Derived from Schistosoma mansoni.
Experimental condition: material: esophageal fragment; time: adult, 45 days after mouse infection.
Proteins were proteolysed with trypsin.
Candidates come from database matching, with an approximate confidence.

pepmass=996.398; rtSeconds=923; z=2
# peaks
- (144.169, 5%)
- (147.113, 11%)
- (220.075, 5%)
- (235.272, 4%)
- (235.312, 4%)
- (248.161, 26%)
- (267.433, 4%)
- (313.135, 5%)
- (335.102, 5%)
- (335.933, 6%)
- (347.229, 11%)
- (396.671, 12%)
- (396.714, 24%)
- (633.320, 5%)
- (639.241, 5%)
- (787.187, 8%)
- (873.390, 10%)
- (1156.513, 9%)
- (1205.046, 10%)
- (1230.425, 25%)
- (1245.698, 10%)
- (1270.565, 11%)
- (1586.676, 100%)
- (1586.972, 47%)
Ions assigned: 147.11 = y(1); 220.08 = a(2); 248.16 = y(2); 335.10 = b(3); 347.23 = y(3); 633.32 = y(6); 873.39 = y(8)-NH3; 1156.51 = y(10); 1230.43 = b(10); 1270.57 = y(11)
Candidate: C[+57.0215]SSEEENHEQENGDVTK
Probability: 0.99
Elemental formula: C76H118N24O37S | Theoretical neutral mass: 1990.7810 Da | Share of listed intensity explained: 33% | Cleavages seen: 8 of 16 | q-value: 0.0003 | Protein: Ovule protein (G4V6T7) | Protein positions: 55-71 | Order taken from the database: C1-S3, H8-Q10, N12-D14